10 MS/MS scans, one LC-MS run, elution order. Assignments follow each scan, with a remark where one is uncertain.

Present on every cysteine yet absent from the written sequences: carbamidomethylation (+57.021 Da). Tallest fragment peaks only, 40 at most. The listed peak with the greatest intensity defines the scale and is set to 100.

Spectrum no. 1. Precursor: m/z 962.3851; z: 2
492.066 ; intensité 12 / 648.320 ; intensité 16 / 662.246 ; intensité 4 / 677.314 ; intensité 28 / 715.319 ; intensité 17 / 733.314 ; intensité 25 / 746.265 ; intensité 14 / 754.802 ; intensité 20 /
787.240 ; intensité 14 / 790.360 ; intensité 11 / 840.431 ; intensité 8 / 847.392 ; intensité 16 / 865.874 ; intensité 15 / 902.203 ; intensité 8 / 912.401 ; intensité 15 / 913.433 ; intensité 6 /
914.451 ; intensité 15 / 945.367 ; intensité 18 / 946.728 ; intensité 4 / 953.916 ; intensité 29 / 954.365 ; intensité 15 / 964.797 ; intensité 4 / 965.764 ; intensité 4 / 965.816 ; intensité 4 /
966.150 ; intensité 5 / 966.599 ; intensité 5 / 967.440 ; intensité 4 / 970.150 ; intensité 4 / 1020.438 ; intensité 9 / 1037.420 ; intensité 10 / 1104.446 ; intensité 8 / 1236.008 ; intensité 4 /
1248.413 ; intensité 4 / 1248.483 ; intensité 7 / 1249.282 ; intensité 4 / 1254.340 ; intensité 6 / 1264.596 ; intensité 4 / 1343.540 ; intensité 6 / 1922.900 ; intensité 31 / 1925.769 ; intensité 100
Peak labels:
y14: 1248.483
b7: 733.314
b8 +G: 790.360
y15-H2O: 1343.540
b7-H2O: 715.319
Peptide: (pyro)-QHGEQLGGGGSGGGGY(ph)NNSK (0.25) / (pyro)-QHGEQLGGGGSGGGGYNNS(ph)K (0.20) / (pyro)-QHGEQLGGGGS(ph)GGGGYNNSK (0.15)

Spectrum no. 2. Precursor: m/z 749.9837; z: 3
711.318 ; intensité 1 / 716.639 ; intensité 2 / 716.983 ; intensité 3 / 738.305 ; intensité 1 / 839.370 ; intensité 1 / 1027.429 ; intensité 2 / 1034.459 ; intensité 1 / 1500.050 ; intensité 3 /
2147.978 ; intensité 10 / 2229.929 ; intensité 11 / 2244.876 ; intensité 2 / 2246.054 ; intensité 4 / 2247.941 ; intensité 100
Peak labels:
y7: 839.370
y18^2: 1027.429
prec: 2247.941
Peptide: GHTDTEGRPPS(ph)PPPTST(ph)PEK (0.20) / GHTDTEGRPPS(ph)PPPTS(ph)TPEK (0.10)

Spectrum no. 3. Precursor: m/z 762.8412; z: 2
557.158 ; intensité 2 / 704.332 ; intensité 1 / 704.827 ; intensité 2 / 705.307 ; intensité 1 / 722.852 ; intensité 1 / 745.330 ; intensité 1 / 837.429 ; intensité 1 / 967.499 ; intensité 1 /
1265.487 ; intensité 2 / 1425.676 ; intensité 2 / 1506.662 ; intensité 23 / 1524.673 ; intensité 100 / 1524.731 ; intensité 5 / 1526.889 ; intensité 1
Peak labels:
b10: 1265.487
prec: 1524.673
Peptide: ENY(ph)DRGYSSLLK (0.25) / ENYDRGY(ph)SSLLK (0.20) / ENYDRGYS(ph)SLLK (0.05) / ENYDRGYSS(ph)LLK (0.05)

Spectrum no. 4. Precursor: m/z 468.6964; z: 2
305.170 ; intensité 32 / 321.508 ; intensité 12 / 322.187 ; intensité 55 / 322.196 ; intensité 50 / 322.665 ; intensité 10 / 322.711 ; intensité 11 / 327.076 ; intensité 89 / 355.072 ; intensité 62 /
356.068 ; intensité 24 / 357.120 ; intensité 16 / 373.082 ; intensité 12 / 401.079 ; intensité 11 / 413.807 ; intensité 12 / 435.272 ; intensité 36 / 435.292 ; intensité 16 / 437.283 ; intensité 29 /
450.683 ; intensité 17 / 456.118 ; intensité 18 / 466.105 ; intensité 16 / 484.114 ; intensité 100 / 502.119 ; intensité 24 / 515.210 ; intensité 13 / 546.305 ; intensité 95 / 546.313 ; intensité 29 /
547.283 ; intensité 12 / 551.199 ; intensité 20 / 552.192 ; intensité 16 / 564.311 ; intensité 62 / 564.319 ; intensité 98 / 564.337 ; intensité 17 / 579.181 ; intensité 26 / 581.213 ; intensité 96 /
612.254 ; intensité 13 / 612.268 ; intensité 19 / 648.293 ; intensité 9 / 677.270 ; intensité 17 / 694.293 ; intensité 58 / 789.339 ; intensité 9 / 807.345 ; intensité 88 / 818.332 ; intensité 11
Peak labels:
y5: 564.311
y6 +Y(ph): 807.345
b2 +EY(ph): 373.082
y5-H2O: 546.305
y5-NH3: 547.283
y6-H2O: 789.339
b2-H2O: 355.072
Peptide: EY(ph)SSSKR (0.90)
Modified residues: phosphorylation on Y2
Cleavages seen: 2 of 6
Order not fixed by the main ion series: S3-R7

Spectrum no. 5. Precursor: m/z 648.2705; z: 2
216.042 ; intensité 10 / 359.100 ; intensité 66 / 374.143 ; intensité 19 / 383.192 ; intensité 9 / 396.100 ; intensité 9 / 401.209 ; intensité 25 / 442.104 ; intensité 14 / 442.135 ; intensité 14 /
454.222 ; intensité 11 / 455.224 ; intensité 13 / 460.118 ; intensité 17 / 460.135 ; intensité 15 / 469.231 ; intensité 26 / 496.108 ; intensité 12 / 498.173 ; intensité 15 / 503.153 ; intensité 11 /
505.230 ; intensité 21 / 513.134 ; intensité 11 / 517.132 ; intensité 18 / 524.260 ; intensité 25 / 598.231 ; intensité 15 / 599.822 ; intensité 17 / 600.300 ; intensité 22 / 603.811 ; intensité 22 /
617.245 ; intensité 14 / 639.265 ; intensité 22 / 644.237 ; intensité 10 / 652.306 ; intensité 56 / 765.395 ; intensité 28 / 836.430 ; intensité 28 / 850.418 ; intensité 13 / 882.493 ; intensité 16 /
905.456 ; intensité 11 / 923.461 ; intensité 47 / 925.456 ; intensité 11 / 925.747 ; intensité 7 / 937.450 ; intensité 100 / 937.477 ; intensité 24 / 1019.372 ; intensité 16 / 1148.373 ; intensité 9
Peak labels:
y5: 652.306
y6 +L: 765.395
y6^2: 383.192
y7 +A: 836.430
y8 +S: 923.461
b3 +Y(ph)ES: 460.118
b5 +AL: 644.237
y8-H2O: 905.456
b3-H2O: 442.104
b4-H2O: 513.134
a1: 216.042
prec-H2O^2: 639.265
Peptide: Y(ph)ESALENFSR (0.90)
Modified residues: phosphorylation on Y1
Cleavages seen: 4 of 9
Order not fixed by the main ion series: Y1-E2, E6-R10

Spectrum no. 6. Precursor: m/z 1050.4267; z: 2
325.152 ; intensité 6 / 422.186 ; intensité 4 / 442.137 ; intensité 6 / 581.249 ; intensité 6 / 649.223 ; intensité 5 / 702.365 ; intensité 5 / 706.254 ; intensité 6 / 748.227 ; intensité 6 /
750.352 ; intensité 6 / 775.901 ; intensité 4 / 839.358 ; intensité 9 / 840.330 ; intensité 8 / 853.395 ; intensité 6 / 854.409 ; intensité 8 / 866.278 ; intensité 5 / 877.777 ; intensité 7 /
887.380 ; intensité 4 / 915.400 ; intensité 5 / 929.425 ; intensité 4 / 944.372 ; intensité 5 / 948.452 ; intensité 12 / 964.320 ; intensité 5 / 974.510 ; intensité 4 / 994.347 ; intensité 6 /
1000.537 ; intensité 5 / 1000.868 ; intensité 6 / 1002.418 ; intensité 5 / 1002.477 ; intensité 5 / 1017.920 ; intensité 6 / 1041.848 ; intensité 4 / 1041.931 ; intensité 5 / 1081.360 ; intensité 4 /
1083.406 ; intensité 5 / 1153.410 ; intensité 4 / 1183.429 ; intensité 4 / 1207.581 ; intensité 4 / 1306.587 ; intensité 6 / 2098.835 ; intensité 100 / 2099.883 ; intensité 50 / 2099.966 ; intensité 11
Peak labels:
y3 +SCR: 422.186
y7: 750.352
y9 +PT: 948.452
y12 +AST: 1207.581
b7: 964.320
prec-NH3^2: 1041.931
Peptide: EM(ox)FPY(ph)EASTPTGISASCR (0.85)
Modified residues: oxidation on M2 and phosphorylation on Y5
Cleavages seen: 5 of 17
Order not fixed by the main ion series: E1-E6, S8-T9, P10-T11, G12-A15, S16-R18

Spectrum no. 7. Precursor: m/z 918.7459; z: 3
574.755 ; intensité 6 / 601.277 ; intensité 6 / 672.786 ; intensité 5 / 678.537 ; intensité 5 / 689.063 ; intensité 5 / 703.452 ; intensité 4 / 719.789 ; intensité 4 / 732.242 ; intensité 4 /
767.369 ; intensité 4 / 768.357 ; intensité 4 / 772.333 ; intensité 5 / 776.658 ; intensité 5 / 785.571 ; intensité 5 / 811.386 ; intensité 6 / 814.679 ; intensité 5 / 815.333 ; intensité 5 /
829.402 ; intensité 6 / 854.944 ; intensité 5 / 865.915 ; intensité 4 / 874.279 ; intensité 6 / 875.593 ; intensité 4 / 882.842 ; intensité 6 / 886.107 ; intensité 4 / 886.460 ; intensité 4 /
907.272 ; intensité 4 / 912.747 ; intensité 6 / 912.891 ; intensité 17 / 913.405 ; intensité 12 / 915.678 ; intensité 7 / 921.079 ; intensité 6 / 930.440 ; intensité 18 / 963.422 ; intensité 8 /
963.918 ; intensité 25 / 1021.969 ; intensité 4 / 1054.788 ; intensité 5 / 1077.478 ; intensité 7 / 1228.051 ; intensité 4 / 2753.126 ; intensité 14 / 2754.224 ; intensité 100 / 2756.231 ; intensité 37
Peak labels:
y15^2: 772.333
y18^2 +PPS: 912.891
y19^2 +T: 963.422
y21^2 +DL: 1077.478
b6: 601.277
b8 +DL: 829.402
b9 +T: 930.440
b8-H2O: 811.386
prec-H2O^3: 912.747
prec: 2754.224
Peptide: SVDALDDLTPPSTAESGSRS(ph)PTSNGGR (0.25) / SVDALDDLTPPSTAESGSRSPTS(ph)NGGR (0.10) / SVDALDDLTPPSTAESGSRSPT(ph)SNGGR (0.05) / SVDALDDLTPPSTAESGS(ph)RSPTSNGGR (0.05)

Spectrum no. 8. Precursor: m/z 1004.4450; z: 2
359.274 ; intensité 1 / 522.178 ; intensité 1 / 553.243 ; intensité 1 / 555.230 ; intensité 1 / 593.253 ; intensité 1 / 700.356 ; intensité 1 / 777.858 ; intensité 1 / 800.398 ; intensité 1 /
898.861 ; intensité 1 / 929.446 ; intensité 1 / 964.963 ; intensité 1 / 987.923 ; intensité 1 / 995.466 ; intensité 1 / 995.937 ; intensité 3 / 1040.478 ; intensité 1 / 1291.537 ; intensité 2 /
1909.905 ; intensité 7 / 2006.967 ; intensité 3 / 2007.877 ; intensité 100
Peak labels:
y6: 800.398
y7 +E: 929.446
b4: 593.253
y8-H2O: 1040.478
b10-H2O: 1291.537
prec-NH3^2: 995.937
prec: 2007.877
Peptide: VIY(ph)HLDEEETPY(ph)LVK (0.35) / VIY(ph)HLDEEET(ph)PYLVK (0.25)

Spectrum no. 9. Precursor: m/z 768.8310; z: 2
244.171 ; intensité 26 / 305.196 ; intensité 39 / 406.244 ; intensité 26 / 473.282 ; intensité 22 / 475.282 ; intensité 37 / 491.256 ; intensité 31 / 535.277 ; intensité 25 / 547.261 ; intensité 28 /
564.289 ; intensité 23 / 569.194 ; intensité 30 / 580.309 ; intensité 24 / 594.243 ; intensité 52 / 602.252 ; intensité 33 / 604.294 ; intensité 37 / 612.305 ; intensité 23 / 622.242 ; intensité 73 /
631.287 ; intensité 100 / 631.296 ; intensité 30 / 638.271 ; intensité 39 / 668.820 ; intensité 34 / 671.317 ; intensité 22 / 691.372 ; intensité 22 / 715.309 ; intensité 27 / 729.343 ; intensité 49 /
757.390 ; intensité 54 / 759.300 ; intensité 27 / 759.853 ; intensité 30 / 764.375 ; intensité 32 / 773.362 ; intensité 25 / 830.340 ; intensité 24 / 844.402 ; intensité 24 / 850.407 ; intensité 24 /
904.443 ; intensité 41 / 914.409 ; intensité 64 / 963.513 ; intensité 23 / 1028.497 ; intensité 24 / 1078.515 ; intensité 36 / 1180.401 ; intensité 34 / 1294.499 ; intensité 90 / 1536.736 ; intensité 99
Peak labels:
y5: 715.309
y8 +LIS: 1028.497
b5: 622.242
b9: 1180.401
a5: 594.243
Peptide: Y(ph)AHGLISDY(ph)IPK (0.80) / Y(ph)AHGLIS(ph)DYIPK (0.05)

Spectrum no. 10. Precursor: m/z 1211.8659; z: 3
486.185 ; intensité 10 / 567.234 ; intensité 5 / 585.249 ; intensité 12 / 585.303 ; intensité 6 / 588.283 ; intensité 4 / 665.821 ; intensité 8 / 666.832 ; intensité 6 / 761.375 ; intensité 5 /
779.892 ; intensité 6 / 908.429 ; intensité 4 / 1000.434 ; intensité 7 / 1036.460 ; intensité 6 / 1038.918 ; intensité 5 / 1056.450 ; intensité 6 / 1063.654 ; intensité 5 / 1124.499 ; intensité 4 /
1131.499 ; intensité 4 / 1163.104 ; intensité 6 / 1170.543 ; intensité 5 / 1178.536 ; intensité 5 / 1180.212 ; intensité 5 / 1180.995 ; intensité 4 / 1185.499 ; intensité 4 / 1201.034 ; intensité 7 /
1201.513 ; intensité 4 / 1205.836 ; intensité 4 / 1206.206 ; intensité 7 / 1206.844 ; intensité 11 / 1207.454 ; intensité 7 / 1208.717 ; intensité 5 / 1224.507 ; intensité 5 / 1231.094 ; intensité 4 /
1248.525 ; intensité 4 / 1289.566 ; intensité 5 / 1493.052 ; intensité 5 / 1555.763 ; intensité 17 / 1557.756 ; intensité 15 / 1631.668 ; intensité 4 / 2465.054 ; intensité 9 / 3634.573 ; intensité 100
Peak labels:
y12^2: 665.821
y14 +PQ: 1555.763
y18^2: 1036.460
y21 +DYD: 2465.054
y22^2 +L: 1289.566
b4: 486.185
b5 +V: 585.249
b9: 1056.450
y21-NH3^2: 1224.507
b5-H2O: 567.234
prec-H2O^3: 1205.836
prec-NH3^3: 1206.206
Peptide: (ac)-AEQDVENDLLDYDEEEEPQAPQEST(ph)PAPPKK (0.45) / (ac)-AEQDVENDLLDYDEEEEPQAPQES(ph)TPAPPKK (0.15)

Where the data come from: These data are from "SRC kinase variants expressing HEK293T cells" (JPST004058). Species of origin: Homo sapiens. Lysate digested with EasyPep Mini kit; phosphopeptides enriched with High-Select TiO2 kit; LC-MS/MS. The sample: strain: HEK293T; material: cell lysate; extract: TiO2 phosphopeptide enrichment. Proteins were digested with trypsin.